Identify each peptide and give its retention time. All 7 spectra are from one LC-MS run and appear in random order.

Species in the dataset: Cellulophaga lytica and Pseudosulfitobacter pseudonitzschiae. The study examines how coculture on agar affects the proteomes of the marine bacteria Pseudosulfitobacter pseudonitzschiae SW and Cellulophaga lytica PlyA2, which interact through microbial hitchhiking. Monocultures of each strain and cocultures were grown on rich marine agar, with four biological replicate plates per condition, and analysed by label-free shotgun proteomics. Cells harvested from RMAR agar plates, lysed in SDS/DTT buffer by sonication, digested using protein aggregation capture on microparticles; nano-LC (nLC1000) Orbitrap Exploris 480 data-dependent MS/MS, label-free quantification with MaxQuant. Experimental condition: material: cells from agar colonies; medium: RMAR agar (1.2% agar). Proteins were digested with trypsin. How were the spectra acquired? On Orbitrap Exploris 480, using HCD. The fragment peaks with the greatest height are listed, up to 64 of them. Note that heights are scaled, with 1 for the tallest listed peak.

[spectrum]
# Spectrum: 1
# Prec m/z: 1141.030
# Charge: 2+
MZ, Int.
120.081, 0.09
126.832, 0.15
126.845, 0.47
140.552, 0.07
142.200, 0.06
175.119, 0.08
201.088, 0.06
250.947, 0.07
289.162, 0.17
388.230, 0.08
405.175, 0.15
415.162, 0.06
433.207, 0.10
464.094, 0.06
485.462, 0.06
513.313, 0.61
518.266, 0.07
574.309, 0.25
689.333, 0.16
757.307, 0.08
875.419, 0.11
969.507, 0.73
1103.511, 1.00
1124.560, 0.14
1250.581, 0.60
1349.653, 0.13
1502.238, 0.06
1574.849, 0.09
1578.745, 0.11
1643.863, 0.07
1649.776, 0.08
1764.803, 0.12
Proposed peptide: AEFGIDANNVFPMWDWVGGR
How sure: firm, 99%
Annotation: 120.081 -> immonium F, 175.119 -> y1, 201.088 -> b2, 289.162 -> y3, 388.230 -> y4, 405.175 -> b4, 433.207 -> int FGID, 518.266 -> b5, 574.309 -> y5, 689.333 -> y6, 875.419 -> y7, 1103.511 -> y9, 1250.581 -> y10, 1349.653 -> y11
RT (min): 53.9

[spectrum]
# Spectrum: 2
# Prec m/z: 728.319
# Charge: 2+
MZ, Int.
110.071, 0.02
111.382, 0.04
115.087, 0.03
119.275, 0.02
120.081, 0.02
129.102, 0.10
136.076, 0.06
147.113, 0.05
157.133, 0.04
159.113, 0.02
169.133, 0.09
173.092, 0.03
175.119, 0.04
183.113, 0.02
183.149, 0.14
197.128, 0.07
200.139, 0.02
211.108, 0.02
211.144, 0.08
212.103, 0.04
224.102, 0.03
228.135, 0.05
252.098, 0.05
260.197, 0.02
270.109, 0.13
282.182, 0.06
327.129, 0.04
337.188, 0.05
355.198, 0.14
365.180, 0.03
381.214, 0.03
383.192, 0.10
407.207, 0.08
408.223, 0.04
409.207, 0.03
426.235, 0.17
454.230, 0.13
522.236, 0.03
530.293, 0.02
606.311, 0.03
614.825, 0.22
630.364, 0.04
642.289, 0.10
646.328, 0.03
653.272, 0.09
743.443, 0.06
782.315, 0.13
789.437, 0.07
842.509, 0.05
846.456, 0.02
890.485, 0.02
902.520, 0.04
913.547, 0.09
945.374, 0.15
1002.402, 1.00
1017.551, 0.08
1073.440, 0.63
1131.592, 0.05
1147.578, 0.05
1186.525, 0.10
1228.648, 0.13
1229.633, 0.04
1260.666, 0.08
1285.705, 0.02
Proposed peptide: N[+0.9840]GPLAGYEMDTMR
How sure: firm, 98%
Annotation: 136.076 -> immonium Y, 175.119 -> y1, 183.149 -> int PL-CO, 211.144 -> int PL, 252.098 -> b3-H2O, 270.109 -> b3, 282.182 -> int PLA, 355.198 -> a4, 365.180 -> b4-H2O, 383.192 -> b4, 407.207 -> y3, 426.235 -> a5, 454.230 -> b5, 522.236 -> y4, 642.289 -> y11^2+, 653.272 -> y5, 782.315 -> y6, 945.374 -> y7, 1002.402 -> y8, 1073.440 -> y9, 1186.525 -> y10
RT (min): 32.7

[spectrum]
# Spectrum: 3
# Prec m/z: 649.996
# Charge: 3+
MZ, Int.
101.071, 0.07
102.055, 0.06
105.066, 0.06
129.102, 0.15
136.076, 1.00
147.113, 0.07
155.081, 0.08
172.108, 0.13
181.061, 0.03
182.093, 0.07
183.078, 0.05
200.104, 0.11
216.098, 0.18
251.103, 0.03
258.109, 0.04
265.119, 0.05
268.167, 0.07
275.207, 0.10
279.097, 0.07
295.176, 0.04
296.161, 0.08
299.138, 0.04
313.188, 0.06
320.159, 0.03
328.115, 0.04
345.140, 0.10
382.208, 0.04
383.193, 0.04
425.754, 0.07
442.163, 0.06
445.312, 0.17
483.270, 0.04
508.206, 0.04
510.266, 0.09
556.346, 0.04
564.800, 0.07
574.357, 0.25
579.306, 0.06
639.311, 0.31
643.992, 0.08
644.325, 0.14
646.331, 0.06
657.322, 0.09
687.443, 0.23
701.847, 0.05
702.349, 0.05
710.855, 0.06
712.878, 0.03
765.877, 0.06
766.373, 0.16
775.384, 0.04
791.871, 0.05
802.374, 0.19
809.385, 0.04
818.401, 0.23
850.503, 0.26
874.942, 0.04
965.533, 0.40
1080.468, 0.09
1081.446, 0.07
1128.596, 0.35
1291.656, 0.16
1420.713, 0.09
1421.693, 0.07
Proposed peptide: QAISQEYYDYLEGLKK
How sure: firm, 99%
Annotation: 101.071 -> a1, 102.055 -> immonium E, 129.102 -> y1-H2O, 136.076 -> immonium Y, 147.113 -> y1, 172.108 -> a2, 182.093 -> b2-H2O, 183.078 -> b2-NH3, 200.104 -> b2, 216.098 -> int SQ, 251.103 -> int YD-CO, 258.109 -> int QE, 275.207 -> y2, 279.097 -> int YD, 295.176 -> b3-H2O, 296.161 -> b3-NH3, 313.188 -> b3, 345.140 -> int SQE, 382.208 -> b4-H2O, 383.193 -> b4-NH3, 425.754 -> y7^2+, 442.163 -> int YYD, 445.312 -> y4, 483.270 -> y8^2+, 508.206 -> int SQEY, 510.266 -> b5-H2O, 556.346 -> y5-H2O, 564.800 -> y9^2+, 574.357 -> y5, 639.311 -> b6-H2O, 643.992 -> prec-H2O^3+, 644.325 -> prec-NH3^3+, 646.331 -> y10^2+, 657.322 -> b6, 687.443 -> y6, 701.847 -> y11-H2O^2+, 702.349 -> y11-H2O^2+ iso1, 710.855 -> y11^2+, 765.877 -> y12-H2O^2+, 766.373 -> y12-NH3^2+, 802.374 -> b7-H2O, 818.401 -> y13^2+, 850.503 -> y7, 874.942 -> y14^2+, 965.533 -> y8, 1080.468 -> b9-H2O, 1081.446 -> b9-NH3, 1128.596 -> y9, 1291.656 -> y10, 1420.713 -> y11
RT (min): 32.6

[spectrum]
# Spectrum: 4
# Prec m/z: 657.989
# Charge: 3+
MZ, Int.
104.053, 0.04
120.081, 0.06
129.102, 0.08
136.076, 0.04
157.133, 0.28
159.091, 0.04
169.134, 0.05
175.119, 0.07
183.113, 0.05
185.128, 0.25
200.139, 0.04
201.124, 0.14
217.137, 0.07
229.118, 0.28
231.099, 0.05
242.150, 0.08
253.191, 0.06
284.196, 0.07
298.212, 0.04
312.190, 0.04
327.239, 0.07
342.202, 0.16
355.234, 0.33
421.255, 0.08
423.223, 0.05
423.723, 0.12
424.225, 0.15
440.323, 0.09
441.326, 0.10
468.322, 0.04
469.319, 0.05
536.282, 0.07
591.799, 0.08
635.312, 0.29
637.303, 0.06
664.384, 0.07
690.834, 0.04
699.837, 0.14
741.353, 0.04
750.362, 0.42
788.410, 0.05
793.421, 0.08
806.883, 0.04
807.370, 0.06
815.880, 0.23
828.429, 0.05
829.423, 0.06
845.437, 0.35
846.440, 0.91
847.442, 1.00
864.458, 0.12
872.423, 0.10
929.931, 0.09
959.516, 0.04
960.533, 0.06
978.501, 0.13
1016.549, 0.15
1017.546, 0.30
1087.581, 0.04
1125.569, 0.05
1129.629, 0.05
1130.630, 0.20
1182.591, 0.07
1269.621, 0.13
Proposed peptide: IDLMTESGFNAEKDFVR
How sure: firm, 99%
Annotation: 104.053 -> immonium M, 120.081 -> immonium F, 175.119 -> y1, 201.124 -> a2, 229.118 -> b2, 231.099 -> int TE, 342.202 -> b3, 421.255 -> y3, 423.723 -> y7-H2O^2+, 536.282 -> y4, 591.799 -> y10^2+, 635.312 -> y11^2+, 664.384 -> y5, 690.834 -> y12-H2O^2+, 699.837 -> y12^2+, 741.353 -> y13-H2O^2+, 750.362 -> y13^2+, 793.421 -> y6, 806.883 -> y14-H2O^2+, 807.370 -> y14-NH3^2+, 815.880 -> y14^2+, 846.440 -> y7-H2O, 864.458 -> y7, 872.423 -> y15^2+, 929.931 -> y16^2+, 978.501 -> y8, 1125.569 -> y9, 1182.591 -> y10, 1269.621 -> y11
RT (min): 33.9

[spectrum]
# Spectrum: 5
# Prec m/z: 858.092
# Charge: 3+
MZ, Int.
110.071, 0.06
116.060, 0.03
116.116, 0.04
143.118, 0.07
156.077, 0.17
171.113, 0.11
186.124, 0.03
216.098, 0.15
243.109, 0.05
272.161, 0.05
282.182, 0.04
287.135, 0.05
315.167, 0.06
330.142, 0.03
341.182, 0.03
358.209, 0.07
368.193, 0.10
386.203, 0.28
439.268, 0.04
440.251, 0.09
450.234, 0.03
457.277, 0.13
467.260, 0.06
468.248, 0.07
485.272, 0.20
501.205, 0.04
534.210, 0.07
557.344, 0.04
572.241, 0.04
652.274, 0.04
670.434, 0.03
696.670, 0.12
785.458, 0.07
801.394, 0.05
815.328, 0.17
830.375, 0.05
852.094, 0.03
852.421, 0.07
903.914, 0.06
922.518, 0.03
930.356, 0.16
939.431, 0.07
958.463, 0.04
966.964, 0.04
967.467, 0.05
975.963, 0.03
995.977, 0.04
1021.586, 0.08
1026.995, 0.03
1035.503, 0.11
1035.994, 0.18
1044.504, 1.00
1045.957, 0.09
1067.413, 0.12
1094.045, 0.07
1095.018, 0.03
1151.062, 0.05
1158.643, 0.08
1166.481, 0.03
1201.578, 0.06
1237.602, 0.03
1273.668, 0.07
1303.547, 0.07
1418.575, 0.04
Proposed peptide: VATNVPLAFKIDHVHN[+0.9840]NEAGNSSH
How sure: good, 95%
Annotation: 110.071 -> immonium H, 143.118 -> a2, 156.077 -> y1, 171.113 -> b2, 216.098 -> int TN, 243.109 -> y2, 272.161 -> b3, 282.182 -> int PLA, 287.135 -> int ATN, 315.167 -> int TNV, 330.142 -> y3, 358.209 -> a4, 368.193 -> b4-H2O, 386.203 -> b4, 457.277 -> a5, 467.260 -> b5-H2O, 468.248 -> b5-NH3, 485.272 -> b5, 501.205 -> y5, 534.210 -> y10^2+, 557.344 -> int PLAFK, 572.241 -> y6, 652.274 -> y12^2+, 670.434 -> int PLAFKI, 815.328 -> y8, 830.375 -> y15^2+, 852.094 -> prec-H2O^3+, 852.421 -> prec-NH3^3+, 903.914 -> y16^2+, 930.356 -> y9, 939.431 -> y17^2+, 995.977 -> y18^2+, 1035.503 -> y19-H2O^2+, 1035.994 -> y19-NH3^2+, 1044.504 -> y19^2+, 1067.413 -> y10, 1151.062 -> y21^2+, 1166.481 -> y11, 1201.578 -> y22^2+, 1303.547 -> y12, 1418.575 -> y13
RT (min): 24.7

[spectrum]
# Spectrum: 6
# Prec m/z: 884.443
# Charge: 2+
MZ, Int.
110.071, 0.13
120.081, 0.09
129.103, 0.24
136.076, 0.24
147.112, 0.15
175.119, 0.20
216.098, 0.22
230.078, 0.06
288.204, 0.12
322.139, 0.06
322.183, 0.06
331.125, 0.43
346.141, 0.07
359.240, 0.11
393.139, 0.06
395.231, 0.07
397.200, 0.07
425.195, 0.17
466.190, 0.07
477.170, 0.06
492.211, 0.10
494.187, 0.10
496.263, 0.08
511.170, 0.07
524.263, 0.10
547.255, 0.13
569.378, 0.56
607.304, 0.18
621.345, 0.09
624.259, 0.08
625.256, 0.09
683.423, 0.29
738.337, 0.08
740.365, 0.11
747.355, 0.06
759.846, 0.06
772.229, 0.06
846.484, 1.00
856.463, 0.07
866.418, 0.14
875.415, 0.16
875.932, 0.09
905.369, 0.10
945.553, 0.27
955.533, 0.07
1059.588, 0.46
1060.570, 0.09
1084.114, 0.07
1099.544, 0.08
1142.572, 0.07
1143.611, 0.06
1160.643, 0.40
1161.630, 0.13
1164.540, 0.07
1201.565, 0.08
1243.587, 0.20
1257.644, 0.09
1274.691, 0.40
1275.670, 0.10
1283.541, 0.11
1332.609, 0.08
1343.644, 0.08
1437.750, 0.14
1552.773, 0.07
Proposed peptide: TNDYNTNVYNPLAIR
How sure: firm, 99%
Annotation: 136.076 -> immonium Y, 175.119 -> y1, 216.098 -> b2, 230.078 -> int ND, 288.204 -> y2, 331.125 -> b3, 359.240 -> y3, 393.139 -> int NDY, 466.190 -> a4, 494.187 -> b4, 569.378 -> y5, 683.423 -> y6, 846.484 -> y7, 875.932 -> prec-NH3^2+, 905.369 -> b8-NH3, 945.553 -> y8, 1059.588 -> y9, 1143.611 -> y10-NH3, 1160.643 -> y10, 1257.644 -> y11-NH3, 1274.691 -> y11, 1437.750 -> y12, 1552.773 -> y13
RT (min): 32.0

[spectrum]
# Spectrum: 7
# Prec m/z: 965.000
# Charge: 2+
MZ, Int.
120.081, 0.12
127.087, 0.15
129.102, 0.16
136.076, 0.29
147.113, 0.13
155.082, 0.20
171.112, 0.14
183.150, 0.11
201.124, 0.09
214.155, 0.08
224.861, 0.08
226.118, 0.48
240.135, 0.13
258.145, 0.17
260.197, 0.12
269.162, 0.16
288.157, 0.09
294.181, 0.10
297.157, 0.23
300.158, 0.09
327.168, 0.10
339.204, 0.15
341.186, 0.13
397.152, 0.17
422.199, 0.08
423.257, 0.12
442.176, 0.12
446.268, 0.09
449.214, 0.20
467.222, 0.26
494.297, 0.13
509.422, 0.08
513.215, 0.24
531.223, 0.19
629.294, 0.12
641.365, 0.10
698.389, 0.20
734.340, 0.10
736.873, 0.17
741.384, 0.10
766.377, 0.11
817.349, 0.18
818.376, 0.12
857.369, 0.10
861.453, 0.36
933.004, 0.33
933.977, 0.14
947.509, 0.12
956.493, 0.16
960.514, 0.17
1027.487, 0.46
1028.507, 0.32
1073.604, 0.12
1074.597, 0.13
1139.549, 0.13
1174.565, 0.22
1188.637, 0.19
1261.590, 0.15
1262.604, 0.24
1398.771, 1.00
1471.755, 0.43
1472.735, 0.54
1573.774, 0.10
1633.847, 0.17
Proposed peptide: GPAASM[+15.9949]PLDIVYGFAYLK
How sure: firm, 99%
Annotation: 120.081 -> immonium F, 127.087 -> a2, 129.102 -> y1-H2O, 136.076 -> immonium Y, 147.113 -> y1, 155.082 -> b2, 226.118 -> b3, 240.135 -> int PAA, 260.197 -> y2, 269.162 -> a4, 297.157 -> b4, 327.168 -> int PAAS, 423.257 -> y3, 467.222 -> b6-CH4SO, 494.297 -> y4, 513.215 -> b6-H2O, 531.223 -> b6, 641.365 -> y5, 698.389 -> y6, 861.453 -> y7, 956.493 -> prec-NH3^2+, 960.514 -> y8, 1073.604 -> y9, 1188.637 -> y10, 1398.771 -> y12
RT (min): 48.2